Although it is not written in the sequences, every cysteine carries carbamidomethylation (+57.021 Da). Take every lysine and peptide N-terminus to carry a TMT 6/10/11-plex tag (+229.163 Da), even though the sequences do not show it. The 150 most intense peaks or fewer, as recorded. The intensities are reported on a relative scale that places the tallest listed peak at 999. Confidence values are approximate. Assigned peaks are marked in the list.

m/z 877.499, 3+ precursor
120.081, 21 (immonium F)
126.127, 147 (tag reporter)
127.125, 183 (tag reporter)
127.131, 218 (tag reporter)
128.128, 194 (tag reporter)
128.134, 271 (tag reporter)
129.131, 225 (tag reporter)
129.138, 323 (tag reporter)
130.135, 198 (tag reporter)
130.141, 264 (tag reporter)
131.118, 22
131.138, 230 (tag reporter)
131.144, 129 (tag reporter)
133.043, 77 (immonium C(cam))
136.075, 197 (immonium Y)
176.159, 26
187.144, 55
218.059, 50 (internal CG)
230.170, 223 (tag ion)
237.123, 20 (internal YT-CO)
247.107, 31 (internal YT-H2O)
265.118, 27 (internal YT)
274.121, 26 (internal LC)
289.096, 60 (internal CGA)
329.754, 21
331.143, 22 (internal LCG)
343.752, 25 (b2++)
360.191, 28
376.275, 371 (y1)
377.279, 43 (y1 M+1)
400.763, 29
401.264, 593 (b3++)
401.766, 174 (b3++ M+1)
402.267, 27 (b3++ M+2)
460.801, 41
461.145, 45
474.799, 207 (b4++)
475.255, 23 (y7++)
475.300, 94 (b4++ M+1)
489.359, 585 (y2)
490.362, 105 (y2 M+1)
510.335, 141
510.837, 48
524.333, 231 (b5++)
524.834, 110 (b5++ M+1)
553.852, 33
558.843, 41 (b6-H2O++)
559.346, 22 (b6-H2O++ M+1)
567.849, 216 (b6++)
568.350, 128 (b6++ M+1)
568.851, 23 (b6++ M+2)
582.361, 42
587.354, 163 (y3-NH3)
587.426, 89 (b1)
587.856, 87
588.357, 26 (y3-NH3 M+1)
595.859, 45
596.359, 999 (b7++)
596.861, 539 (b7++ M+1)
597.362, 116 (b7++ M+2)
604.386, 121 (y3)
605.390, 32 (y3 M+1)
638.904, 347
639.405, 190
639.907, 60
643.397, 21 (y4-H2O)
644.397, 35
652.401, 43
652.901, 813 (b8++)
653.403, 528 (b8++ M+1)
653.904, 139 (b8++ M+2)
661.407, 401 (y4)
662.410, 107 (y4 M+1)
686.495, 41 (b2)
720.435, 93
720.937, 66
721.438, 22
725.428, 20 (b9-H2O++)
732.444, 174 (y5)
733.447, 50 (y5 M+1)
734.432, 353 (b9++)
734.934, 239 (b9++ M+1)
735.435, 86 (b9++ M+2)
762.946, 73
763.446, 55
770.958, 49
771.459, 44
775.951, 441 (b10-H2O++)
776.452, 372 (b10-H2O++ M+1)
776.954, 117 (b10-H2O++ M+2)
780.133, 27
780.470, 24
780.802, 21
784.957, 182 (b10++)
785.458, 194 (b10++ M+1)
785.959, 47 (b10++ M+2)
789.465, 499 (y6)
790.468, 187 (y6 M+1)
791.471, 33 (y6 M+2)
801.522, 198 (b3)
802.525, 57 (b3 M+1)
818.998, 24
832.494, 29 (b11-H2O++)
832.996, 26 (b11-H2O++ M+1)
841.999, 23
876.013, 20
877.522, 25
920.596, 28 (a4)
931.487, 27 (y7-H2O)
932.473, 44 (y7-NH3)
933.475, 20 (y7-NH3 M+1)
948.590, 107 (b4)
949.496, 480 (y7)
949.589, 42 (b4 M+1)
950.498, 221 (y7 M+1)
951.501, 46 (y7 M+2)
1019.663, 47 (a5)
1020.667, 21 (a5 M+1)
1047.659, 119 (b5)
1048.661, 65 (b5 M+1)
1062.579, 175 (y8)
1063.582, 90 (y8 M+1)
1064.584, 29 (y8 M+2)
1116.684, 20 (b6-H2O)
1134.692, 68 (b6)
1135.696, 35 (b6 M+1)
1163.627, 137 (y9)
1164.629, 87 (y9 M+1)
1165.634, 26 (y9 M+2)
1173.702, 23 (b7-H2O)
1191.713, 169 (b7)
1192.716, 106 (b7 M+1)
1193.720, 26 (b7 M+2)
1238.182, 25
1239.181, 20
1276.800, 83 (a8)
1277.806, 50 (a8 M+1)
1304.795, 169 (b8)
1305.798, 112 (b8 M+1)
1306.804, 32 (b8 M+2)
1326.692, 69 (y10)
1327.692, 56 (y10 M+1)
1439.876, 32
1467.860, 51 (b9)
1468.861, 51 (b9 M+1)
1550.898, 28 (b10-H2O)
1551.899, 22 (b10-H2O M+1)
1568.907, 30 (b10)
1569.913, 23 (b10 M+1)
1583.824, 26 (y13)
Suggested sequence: KVDFVSGLYTLCGAGDIK
Posterior probability: 99%
Modified residues: only the fixed ones
Share of listed intensity explained: 89%
Bond coverage: 17 of 17
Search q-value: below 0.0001
From protein: Homogentisate 1,2-dioxygenase (Hgd, O09173)
Organism: Mus musculus
Measured neutral mass: 2629.475 Da
Order not shown by the fragments: none

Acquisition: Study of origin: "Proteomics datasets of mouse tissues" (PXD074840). The material is from Mus musculus. The sample: strain: C57BL/6N; sex: male and female mixed in TMT set. The proteins were cleaved with trypsin. These are HCD spectra acquired on Orbitrap Exploris 240.